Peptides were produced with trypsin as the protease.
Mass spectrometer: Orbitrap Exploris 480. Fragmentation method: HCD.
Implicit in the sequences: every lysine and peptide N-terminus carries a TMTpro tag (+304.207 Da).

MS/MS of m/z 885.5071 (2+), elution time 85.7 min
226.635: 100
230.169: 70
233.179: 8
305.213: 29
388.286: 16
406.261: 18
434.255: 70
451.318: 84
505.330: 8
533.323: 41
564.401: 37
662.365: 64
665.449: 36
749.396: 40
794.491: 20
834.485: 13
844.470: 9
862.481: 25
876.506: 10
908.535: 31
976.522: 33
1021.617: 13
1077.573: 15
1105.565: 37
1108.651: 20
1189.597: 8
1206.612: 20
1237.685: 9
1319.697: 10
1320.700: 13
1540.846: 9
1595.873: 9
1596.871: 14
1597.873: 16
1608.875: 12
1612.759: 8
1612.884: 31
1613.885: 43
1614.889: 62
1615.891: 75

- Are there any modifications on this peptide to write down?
  No, none.

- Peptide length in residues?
  Number of residues: 10.

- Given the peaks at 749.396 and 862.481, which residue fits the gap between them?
  Difference 113.085, in line with leucine or isoleucine (L/I) (residue mass 113.084).

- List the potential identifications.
  EVESLNETLK (0.99)

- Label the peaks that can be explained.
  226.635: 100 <?>
230.169: 70 <?>
233.179: 8 <?>
305.213: 29 <intact tag>
388.286: 16 <?>
406.261: 18 <a1>
434.255: 70 <b1>
451.318: 84 <y1>
505.330: 8 <a2>
533.323: 41 <b2>
564.401: 37 <y2>
662.365: 64 <b3>
665.449: 36 <y3>
749.396: 40 <b4>
794.491: 20 <y4>
834.485: 13 <a5>
844.470: 9 <b5-H2O>
862.481: 25 <b5>
876.506: 10 <p-H2O++>
908.535: 31 <y5>
976.522: 33 <b6>
1021.617: 13 <y6>
1077.573: 15 <a7>
1105.565: 37 <b7>
1108.651: 20 <y7>
1189.597: 8 <?>
1206.612: 20 <b8>
1237.685: 9 <y8>
1319.697: 10 <b9>
1320.700: 13 <b9 isotope>
1540.846: 9 <?>
1595.873: 9 <?>
1596.871: 14 <?>
1597.873: 16 <?>
1608.875: 12 <?>
1612.759: 8 <?>
1612.884: 31 <?>
1613.885: 43 <?>
1614.889: 62 <?>
1615.891: 75 <?>

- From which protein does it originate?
  Golgin subfamily A member 4 (Golga4, Q91VW5), residues 1555 to 1564.

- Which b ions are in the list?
  b1, b2, b3, b4, b5, b6, b7, b8 and b9.